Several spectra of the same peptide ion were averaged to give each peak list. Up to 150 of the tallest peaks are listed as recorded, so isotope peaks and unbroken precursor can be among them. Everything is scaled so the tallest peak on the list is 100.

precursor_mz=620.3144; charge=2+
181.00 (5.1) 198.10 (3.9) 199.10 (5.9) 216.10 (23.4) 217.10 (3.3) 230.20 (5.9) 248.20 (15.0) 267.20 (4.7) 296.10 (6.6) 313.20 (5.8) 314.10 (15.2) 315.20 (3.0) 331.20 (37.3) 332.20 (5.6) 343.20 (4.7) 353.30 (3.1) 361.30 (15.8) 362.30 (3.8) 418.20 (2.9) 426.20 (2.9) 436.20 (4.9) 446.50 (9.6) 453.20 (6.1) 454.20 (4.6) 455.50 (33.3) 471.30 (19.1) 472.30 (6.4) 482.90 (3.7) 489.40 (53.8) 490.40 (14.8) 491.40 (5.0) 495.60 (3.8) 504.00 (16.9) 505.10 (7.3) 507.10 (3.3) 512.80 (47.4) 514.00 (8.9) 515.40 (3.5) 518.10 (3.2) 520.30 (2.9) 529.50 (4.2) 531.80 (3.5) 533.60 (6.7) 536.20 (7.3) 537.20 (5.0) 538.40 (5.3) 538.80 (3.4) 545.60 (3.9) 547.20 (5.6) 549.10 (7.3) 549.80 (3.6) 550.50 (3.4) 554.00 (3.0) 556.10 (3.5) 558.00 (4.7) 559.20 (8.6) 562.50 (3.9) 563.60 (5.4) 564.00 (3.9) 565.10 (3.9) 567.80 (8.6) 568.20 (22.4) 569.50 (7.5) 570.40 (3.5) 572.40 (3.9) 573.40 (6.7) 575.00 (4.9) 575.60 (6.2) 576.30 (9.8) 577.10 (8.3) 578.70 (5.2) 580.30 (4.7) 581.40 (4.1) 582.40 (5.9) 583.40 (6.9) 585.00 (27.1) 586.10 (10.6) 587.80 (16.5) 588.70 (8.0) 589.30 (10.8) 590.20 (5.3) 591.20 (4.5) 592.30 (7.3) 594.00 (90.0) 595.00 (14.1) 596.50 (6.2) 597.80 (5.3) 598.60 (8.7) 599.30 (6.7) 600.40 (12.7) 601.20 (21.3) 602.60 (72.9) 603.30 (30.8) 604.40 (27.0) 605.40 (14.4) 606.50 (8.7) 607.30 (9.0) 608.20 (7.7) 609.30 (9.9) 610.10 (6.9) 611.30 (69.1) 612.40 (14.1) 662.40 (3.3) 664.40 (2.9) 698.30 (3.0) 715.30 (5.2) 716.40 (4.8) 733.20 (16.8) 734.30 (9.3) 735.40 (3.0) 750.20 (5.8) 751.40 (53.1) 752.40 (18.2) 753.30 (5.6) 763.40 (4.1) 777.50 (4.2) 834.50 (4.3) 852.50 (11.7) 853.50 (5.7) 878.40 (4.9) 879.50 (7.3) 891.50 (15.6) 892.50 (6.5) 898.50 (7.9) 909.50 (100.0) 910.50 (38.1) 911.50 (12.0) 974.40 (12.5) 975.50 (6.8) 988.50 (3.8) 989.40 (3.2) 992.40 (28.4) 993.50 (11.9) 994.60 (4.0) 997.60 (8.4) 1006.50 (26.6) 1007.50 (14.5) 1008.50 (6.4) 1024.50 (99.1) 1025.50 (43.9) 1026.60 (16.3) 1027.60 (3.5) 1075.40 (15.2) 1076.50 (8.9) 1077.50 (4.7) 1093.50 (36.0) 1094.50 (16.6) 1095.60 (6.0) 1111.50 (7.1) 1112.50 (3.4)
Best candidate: SQDGTFDKLTK
Chance of being right: 99%
Next best: none found
Modifications: none
Molecular formula: C53H86N14O20
Theoretical neutral mass: 1238.6143 Da
Matched intensity: 48%
Backbone bonds with an ion: 9 of 10
Source protein: Small ribosomal subunit protein uS2 (rpsB, P0A7V0)
Location: 121-131
Taxon: Escherichia coli
Annotation:
y_2 248.20
y_3 361.30
y_4 489.40
y_5 604.40
y_6 751.40
y_7 852.50
y_8 909.50
y_8^2+ 455.50
y_9 1024.50
y_9^2+ 512.80
b_2 216.10
b_3 331.20
b_9 992.40
b_10 1093.50
y_2-18 230.20
y_3-18 343.20
y_7-18 834.50
y_8-18 891.50
y_9-18 1006.50
b_2-18 198.10
b_2-17 199.10
b_3-18 313.20
b_3-17 314.10
b_7-18 733.20
b_9-18 974.40
parent-18^2+ 611.30
y_3 13C 362.30
y_4 13C 490.40
y_6 13C 752.40
y_7 13C 853.50
y_8 13C 910.50
b_9 13C 993.50
y_9 13C 1025.50
b_10 13C 1094.50

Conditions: The sample analysed here came from Escherichia coli. Peptides were fragmented with CID. Fragment tolerance: 0.5 m/z.